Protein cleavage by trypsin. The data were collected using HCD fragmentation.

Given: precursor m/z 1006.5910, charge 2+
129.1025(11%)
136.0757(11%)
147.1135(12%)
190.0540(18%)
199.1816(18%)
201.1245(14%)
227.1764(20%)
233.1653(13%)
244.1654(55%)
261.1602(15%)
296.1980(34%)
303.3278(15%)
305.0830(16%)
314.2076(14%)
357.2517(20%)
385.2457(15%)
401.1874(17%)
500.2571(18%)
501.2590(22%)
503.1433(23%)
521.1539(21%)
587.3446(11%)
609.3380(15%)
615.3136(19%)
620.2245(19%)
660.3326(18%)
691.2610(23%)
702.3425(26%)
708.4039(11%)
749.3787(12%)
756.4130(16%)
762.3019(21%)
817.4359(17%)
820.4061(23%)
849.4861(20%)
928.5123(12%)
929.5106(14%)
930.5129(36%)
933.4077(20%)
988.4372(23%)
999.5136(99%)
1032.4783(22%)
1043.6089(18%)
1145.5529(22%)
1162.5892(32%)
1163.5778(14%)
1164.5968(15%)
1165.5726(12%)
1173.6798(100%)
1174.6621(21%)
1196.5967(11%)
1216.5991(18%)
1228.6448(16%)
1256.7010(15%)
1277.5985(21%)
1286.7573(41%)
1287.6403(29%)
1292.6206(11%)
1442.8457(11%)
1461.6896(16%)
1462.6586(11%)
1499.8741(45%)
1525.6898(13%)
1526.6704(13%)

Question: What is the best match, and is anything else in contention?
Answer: VTIAQGGVLPNIHQNLLPK (very strong)

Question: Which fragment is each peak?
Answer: 1173.68 -> y10, 244.17 -> y2, 1499.87 -> y14, 1286.76 -> y11, 296.20 -> b3-H2O, 849.49 -> y7, 357.25 -> y3, 609.34 -> b7-H2O, 385.25 -> b4, 201.12 -> b2, 314.21 -> b3, 147.11 -> y1, 129.10 -> y1-H2O, 708.40 -> b8-H2O, 1442.85 -> y13, 587.34 -> y10++

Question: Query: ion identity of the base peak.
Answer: You are looking at y10 at m/z 1173.6798, which corresponds to the last 10 residues (PNIHQNLLPK), charge 1+.

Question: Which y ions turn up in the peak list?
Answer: y1, y2, y3, y7, y10, y11, y13 and y14.

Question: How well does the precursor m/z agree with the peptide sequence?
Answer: From the calculated m/z, 1006.5862, an error of +4.8 ppm follows.